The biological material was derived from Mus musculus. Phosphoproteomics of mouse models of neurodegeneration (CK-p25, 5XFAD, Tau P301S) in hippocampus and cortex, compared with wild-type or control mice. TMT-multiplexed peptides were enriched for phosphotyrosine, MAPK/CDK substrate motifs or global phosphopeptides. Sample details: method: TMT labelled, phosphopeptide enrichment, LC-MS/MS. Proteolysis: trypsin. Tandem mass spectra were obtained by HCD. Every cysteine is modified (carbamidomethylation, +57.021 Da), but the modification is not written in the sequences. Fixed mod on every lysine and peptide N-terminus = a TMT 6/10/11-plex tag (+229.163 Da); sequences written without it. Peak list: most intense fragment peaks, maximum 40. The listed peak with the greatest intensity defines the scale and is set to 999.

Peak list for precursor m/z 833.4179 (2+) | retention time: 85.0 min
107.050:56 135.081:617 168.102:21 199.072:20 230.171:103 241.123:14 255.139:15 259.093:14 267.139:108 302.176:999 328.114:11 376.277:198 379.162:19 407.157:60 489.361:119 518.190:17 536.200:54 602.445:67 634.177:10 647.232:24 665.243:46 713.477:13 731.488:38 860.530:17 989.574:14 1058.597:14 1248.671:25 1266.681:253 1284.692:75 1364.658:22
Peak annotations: 230.171 is tag ion, 376.277 is y1, 489.361 is y2, 602.445 is y3, 713.477 is y4-H2O, 731.488 is y4, 860.530 is y5
Likeliest peptide: Y(+79.97)DM(+15.99)AEELLK, 90%
Formula: C65[13C]8H119N12[15N]2O25PS
Theoretical neutral mass: 1664.8138 Da
Explained intensity: 18%
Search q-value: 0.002
Precursor neutral mass: 1664.821 Da
Residues the ladder does not order: Y1-A4